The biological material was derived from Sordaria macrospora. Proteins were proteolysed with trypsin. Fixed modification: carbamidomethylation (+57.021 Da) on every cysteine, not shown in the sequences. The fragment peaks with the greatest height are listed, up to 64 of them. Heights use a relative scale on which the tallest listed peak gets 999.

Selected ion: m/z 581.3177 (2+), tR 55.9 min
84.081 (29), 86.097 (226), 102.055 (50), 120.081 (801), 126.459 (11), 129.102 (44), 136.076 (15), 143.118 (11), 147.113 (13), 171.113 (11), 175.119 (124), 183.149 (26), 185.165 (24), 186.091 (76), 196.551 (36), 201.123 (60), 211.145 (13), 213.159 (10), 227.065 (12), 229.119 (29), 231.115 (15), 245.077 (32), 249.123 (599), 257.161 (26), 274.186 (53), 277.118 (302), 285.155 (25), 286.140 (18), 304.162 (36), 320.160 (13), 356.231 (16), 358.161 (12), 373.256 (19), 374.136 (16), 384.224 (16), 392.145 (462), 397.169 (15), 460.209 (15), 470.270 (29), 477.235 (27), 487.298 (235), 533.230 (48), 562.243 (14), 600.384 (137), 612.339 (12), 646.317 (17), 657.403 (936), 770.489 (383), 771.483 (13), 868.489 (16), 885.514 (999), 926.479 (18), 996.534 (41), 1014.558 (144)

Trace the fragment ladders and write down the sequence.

Charge 2+ and m/z 581.3177 put the neutral mass of the precursor at 1160.621 Da.

y series | from C-terminus | start H2O + H+ (19.018):
y1 175.119: +156.101 = R
y2 274.186: +99.067 = V
y3 373.256: +99.070 = V
y4 487.298: +114.042 = N
y5 600.384: +113.086 = L/I
y6 657.403: +57.019 = G
y7 770.489: +113.086 = L/I
y8 885.514: +115.025 = D
y9 1014.558: +129.044 = E
Delta (MH+ - last y): 147.07 = F

Reading from the N-terminal end, the b series starts at a proton (1.007):
b2 277.118: +276.111 = a gap that fits E + F (order open)
b3 392.145: +115.027 = D

The peptide that matches is FEDLGINVVR, with a calculated mass of 1160.619 Da. The ladders do not distinguish L from I.

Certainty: 99%
Ions assigned: L/I immonium 86.097; E immonium 102.055; F immonium 120.081; int LG-28 143.118; int LG 171.113; y(1) 175.119; int DL-28 201.123; int ED-18 227.065; int DL 229.119; int ED 245.077; a(2) 249.123; y(2)-17 257.161; y(2) 274.186; b(2) 277.118; int GIN 285.155; int DLG 286.140; y(3)-17 356.231; int EDL 358.161; y(3) 373.256; b(3)-18 374.136; int GINV 384.224; b(3) 392.145; y(4)-17 470.270; y(4) 487.298; y(5) 600.384; y(6) 657.403; y(7) 770.489; y(8)-17 868.489; y(8) 885.514; y(9) 1014.558